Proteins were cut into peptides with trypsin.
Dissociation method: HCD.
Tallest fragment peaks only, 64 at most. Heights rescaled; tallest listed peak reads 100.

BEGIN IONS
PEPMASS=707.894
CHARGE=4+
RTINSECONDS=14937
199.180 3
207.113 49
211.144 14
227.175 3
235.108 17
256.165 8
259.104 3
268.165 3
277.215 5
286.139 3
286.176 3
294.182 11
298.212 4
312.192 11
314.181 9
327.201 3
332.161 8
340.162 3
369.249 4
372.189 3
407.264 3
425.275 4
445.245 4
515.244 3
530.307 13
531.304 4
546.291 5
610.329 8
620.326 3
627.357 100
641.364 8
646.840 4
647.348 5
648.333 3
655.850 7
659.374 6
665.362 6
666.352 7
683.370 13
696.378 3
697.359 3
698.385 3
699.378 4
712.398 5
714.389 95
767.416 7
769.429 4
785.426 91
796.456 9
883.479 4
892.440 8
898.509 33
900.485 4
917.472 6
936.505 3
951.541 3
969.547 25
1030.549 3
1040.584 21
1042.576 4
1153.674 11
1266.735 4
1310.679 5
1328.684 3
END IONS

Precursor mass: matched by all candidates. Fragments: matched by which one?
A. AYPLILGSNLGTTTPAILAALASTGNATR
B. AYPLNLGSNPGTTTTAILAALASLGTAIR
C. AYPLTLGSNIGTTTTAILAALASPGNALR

The answer is C.

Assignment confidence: 99%
Ion assignments:
199.180  internal-IL-CO
207.113  a2
211.144  internal-PL
227.175  internal-IL
235.108  b2
256.165  internal-LAA
259.104  internal-GSN
268.165  internal-TAI-H2O
286.176  internal-TAI
294.182  internal-PLT-H2O
298.212  internal-AIL
312.192  internal-PLT
314.181  y6 2+
327.201  internal-AALA
332.161  b3
340.162  internal-PGNA
369.249  internal-AILA
372.189  internal-LGSN
425.275  internal-PLTL
445.245  b4
530.307  y5
546.291  b5
610.329  y6-NH3
627.357  y6
641.364  b6-H2O
659.374  b6
696.378  y7-H2O
697.359  y7-NH3
698.385  b7-H2O
714.389  y7
767.416  y8-H2O
785.426  y8
898.509  y9
917.472  b9
951.541  y10-H2O
969.547  y10
1030.549  b10
1040.584  y11
1153.674  y12